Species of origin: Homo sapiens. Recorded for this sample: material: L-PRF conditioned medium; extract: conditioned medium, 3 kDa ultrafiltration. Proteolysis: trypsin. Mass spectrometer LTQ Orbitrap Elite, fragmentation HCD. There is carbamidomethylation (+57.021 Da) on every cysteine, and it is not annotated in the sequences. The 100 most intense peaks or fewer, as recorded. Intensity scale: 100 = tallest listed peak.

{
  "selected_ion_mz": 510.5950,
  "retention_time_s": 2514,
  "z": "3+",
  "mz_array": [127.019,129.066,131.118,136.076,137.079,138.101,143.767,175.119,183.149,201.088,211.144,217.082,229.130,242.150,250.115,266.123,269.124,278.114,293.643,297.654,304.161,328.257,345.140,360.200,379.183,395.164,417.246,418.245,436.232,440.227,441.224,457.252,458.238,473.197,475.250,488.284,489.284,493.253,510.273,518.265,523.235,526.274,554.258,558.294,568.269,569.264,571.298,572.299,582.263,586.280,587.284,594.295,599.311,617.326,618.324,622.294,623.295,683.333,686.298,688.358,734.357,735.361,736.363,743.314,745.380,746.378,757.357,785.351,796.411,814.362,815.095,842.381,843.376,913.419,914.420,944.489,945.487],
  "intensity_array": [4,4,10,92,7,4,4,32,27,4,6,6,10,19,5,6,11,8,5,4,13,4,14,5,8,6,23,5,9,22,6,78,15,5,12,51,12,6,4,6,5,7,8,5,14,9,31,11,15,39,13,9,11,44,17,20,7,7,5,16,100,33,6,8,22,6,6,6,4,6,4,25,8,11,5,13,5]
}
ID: LQTDQPIYNPGQR
Posterior probability: 0.99
Modified residues: none; Theoretical neutral mass: 1528.7634 Da; Mass error: -0.2 ppm; Matched intensity: 57%; Bond coverage: 9 of 12; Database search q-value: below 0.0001; Observed mass: 1528.763 Da; Residues the ladder does not order: L1-Q2, D4-Q5, G11-Q12
Marked peaks:
* 734.357 = y6
* 136.076 = immonium Y
* 457.252 = y4
* 586.280 = b5
* 735.361 = y6 iso1
* 175.119 = y1
* 571.298 = y5
* 183.149 = int(PI-CO)
* 440.227 = y4-NH3
* 242.150 = b2
* 568.269 = b5-H2O
* 345.140 = int(QTD)
* 944.489 = y8
* 587.284 = b5 iso1
* 269.124 = int(NPG)
* 572.299 = y5 iso1
* 229.130 = y4++
* 594.295 = y10++
* 569.264 = b5-NH3
* 278.114 = int(YN)
* 554.258 = y5-NH3
* 137.079 = immonium Y iso1
* 683.333 = b6
* 736.363 = y6 iso2
* 211.144 = int(PI)
* 217.082 = int(TD)
* 360.200 = y3
* 473.197 = int(QTDQ)
* 945.487 = y8 iso1
* 796.411 = b7